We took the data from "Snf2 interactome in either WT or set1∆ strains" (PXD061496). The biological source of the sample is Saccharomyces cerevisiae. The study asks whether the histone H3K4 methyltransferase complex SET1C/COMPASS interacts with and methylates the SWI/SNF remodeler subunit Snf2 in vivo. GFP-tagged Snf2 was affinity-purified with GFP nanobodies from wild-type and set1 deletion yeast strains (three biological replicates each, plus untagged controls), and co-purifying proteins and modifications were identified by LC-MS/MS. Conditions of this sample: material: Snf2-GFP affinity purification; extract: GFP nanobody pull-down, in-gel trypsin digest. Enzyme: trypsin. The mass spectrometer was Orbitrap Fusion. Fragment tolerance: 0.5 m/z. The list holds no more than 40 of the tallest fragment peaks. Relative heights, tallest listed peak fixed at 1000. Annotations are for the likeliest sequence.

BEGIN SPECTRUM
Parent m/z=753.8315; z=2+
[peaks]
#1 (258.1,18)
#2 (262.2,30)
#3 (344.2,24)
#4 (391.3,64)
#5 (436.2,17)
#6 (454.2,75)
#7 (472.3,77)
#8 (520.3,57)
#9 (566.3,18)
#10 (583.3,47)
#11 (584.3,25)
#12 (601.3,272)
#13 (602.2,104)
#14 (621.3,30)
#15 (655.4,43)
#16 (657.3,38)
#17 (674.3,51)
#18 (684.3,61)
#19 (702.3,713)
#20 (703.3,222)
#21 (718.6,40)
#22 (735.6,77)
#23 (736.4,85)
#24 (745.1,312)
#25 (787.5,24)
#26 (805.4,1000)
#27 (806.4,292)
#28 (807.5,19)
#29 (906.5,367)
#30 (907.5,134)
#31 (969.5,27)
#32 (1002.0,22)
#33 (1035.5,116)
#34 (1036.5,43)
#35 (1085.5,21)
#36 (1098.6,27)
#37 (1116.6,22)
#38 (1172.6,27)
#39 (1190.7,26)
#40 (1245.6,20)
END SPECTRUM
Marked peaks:
262.2,y2
344.2,b3
391.3,y3
454.2,b4-H2O
472.3,b4
520.3,y4
583.3,b5-H2O
601.3,b5
602.2,b5 13C
621.3,y5
684.3,b6-H2O
702.3,b6
703.3,b6 13C
745.1,precursor-H2O 2+
787.5,y7-H2O
805.4,y7
806.4,y7 13C
906.5,y8
907.5,y8 13C
969.5,b9-H2O
1035.5,y9
1036.5,y9 13C
1098.6,b10-H2O
1116.6,b10
1245.6,b11
Proposed peptide: (fo)-LDSQETPSTEESR
Est. probability: 0.70
Not ruled out: LDS(fo)QETPSTEESR (confidence 0.15)
Species: Saccharomyces cerevisiae
Measured neutral mass: 1505.648 Da